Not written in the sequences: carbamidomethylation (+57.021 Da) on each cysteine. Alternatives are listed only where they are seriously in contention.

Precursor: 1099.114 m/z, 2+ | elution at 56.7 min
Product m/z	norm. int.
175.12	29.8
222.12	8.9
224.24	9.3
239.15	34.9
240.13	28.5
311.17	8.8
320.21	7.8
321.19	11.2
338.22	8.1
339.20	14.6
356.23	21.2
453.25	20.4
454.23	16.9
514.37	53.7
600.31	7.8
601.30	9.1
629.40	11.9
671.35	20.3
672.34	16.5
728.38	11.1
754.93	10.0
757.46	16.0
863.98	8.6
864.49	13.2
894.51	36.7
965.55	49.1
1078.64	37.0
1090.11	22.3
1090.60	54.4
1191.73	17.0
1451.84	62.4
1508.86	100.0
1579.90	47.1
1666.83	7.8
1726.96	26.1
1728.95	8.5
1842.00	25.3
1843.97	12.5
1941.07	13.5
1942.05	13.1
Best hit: QKVDFAGPYLLAHQDLLIR (secure, 99%)
Mods: none; Molecular formula: C102H161N27O27; Monoisotopic mass: 2196.2055 Da; Residues whose order the peaks leave open: Q1-K2, P8-Y9
Assigned peaks: {"y1": 175.12, "b2-H2O": 239.15, "b2-NH3": 240.13, "b3-H2O": 338.22, "b3-NH3": 339.20, "b3": 356.23, "b4-H2O": 453.25, "b4-NH3": 454.23, "y4": 514.37, "b5-H2O": 600.31, "b5-NH3": 601.30, "y5": 629.40, "b6-H2O": 671.35, "b6-NH3": 672.34, "b7-H2O": 728.38, "y13^2": 754.93, "y6": 757.46, "y15^2": 863.98, "y15^2 M+1": 864.49, "y7": 894.51, "y8": 965.55, "y9": 1078.64, "precursor-H2O^2": 1090.11, "precursor-NH3^2": 1090.60, "y10": 1191.73, "y12": 1451.84, "y13": 1508.86, "y14": 1579.90, "b15-NH3": 1666.83, "y15": 1726.96, "y16": 1842.00, "y17": 1941.07}

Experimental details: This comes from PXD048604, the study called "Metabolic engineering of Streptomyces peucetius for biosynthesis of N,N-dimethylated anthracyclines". Species sampled: Streptomyces peucetius subsp. caesius. Protease: trypsin. The peptide ions were fragmented by HCD; the mass spectrometer was Q Exactive HF.